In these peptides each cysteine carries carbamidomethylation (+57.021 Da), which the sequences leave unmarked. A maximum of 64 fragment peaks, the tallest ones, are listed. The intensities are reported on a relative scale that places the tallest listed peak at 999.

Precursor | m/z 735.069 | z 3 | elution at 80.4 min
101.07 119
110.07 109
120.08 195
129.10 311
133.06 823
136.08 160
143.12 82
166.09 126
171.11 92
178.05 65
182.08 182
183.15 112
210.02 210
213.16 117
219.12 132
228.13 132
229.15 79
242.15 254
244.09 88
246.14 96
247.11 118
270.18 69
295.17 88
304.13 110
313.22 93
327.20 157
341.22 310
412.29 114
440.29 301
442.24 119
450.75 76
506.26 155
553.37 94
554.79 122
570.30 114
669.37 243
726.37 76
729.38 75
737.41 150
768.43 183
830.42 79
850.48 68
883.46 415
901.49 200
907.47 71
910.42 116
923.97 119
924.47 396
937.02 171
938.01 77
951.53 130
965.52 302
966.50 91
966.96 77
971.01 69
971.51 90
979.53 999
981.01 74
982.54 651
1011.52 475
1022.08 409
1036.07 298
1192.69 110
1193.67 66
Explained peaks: y(1) +N at 133.06, y(2) +I at 246.14, y(10) at 982.54, y(12) +PL at 1192.69, y(18) 2+ at 938.01, b(4) at 442.24, b(5) +Q at 570.30, b(6) +V at 669.37, b(7) +V at 768.43, b(8) +D at 883.46, b(9) +Q at 1011.52, b(9) 2+ at 506.26, b(10) 2+ +P at 554.79, b(17) 2+ at 901.49, b(19) 2+ +VG at 979.53, b(20) 2+ +I at 1036.07, y(2)-H2O at 228.13, y(10)-NH3 at 965.52, b(19)-NH3 2+ at 971.01, precursor-NH3 3+ at 729.38, int GI-CO at 143.12, int GI at 171.11, int LQ at 242.15, int DQ at 244.09, int VGI at 270.18, int QVV at 327.20, int LQV at 341.22, int LQVV at 440.29, Imm-Q at 101.07, b(19)-NH3 2+ isotope at 971.51
Proposed peptide: DGRLQVVDQPLPVRGGNVGIN
Est. probability: 99%
Competing matches: none in contention
Chemical formula: C94H159N31O30
Theoretical neutral mass: 2202.1869 Da
Matched intensity: 61%
Backbone bonds with an ion: 12 of 20
From protein: Fatty acid synthase (FASN, P49327)
Protein positions: 371-391
Taxon: Homo sapiens
Measured neutral mass: 2202.185 Da
Peptide ends: one end was not made by the enzyme

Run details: The sample originates from Homo sapiens. Experimental condition: material: prefrontal cortex, sarkosyl-insoluble filament extract; clinical group: FTLD-TDP type C; extract: sarkosyl-insoluble, chymotrypsin digest; fraction: 4. The proteins underwent chymotrypsin digestion. Peptides were fragmented with HCD and the spectra were recorded on Q Exactive Plus.